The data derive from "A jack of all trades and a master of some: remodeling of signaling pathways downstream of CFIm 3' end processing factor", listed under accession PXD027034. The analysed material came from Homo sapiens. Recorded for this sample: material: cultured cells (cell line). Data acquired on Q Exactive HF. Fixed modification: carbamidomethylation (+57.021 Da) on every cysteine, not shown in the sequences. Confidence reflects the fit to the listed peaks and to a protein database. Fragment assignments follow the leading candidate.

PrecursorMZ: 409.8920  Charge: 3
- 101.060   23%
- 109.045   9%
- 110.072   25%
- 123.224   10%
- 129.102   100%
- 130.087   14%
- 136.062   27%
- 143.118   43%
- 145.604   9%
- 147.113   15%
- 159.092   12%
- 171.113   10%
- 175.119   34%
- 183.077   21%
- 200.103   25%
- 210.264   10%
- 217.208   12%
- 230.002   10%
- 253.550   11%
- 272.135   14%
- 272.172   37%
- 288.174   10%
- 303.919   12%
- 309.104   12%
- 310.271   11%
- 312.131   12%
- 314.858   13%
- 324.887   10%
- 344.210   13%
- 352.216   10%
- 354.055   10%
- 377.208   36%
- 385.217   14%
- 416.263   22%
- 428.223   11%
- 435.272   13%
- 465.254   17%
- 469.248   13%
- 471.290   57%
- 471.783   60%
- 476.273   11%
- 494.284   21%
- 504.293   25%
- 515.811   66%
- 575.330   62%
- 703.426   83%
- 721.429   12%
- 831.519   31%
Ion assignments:
- y1 +R, 175.119
- y3 +FL, 435.272
- y7++, 465.254
- b2 +VA, 171.113
- y4-H3PO4, 504.293
- y5-H3PO4, 575.330
- y5-H3PO4++, 288.174
- y6-H3PO4, 703.426
- y6-H3PO4++, 352.216
- y7-H3PO4, 831.519
- y7-H3PO4++, 416.263
- y9-H3PO4++, 515.811
- a2, 143.118
Best hit: VAQKKAS[Phospho]FLR
Estimated probability: 99%
Calculated monoisotopic mass: 1226.6537 Da
Protein match: Large ribosomal subunit protein uL18 (RPL5, P46777)
Location: 280-289
Observed mass: 1226.654 Da
Residues the ladder does not order: V1-A2, K4-S7, F8-L9